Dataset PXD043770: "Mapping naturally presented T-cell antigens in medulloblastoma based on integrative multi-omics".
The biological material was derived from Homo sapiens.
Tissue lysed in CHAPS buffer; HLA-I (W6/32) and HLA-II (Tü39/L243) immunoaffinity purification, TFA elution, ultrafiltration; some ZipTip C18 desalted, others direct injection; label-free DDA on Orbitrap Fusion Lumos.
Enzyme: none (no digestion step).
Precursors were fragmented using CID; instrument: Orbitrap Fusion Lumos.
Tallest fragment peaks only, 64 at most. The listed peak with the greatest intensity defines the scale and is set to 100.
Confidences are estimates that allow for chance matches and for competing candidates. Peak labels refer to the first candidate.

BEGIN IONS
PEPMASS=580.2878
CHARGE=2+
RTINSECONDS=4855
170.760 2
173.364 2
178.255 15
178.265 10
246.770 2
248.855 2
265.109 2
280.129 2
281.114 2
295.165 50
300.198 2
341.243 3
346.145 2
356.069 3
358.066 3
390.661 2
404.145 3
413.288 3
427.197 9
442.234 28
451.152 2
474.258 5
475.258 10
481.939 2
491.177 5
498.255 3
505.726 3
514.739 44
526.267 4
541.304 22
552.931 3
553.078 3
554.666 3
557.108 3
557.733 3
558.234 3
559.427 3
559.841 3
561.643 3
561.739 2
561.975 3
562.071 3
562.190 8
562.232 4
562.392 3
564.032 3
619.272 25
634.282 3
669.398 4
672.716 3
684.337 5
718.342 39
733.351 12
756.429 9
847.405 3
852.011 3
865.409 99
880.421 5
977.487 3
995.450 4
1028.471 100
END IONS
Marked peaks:
295.165  y2
442.234  y3
541.304  y4
669.398  y5
756.429  y6
404.145  b3
491.177  b4
619.272  b5
718.342  b6
865.409  b7
1028.471  b8
514.739  b8(2+)
847.405  b7-H2O
First choice: [Gln->pyro-Glu]-QYESKVFYL
Assignment confidence: 0.99
Other candidates: n/a
Modified residues: cyclisation to pyroglutamate on the N-terminus | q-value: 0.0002 | Order not shown by the fragments: Q1-E3